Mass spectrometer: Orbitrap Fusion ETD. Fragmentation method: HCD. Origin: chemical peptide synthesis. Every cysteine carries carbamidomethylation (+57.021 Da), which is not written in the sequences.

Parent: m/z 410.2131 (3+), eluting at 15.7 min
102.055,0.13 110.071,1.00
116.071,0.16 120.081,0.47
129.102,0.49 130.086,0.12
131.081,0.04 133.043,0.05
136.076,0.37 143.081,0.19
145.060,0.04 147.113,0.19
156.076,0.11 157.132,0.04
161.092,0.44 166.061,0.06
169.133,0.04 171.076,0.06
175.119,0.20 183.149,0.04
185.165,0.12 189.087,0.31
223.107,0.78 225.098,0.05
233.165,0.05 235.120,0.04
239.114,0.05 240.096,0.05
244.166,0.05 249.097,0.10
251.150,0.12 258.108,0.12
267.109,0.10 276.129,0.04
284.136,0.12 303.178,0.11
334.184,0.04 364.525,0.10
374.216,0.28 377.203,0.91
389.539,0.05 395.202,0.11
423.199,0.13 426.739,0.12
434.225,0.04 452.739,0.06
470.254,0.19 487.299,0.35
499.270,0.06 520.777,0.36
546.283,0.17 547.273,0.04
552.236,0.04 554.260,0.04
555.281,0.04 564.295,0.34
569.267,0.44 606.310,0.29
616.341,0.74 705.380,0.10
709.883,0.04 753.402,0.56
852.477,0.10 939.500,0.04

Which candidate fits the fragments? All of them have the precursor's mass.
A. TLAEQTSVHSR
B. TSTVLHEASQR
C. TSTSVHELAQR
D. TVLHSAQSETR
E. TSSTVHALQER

TSTSVHELAQR, labeled C.

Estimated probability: 0.99
Ions assigned: 175.12 = y(1); 303.18 = y(2); 374.22 = y(3); 487.30 = y(4); 616.34 = y(5); 753.40 = y(6); 377.20 = y(6)^2; 852.48 = y(7); 426.74 = y(7)^2; 939.50 = y(8); 470.25 = y(8)^2; 520.78 = y(9)^2; 564.30 = y(10)^2; 189.09 = b(2); 171.08 = b(2)-18; 161.09 = a(2); 239.11 = internal HE-28; 249.10 = internal HE-18; 267.11 = internal HE; 102.06 = imm. E; 110.07 = imm. H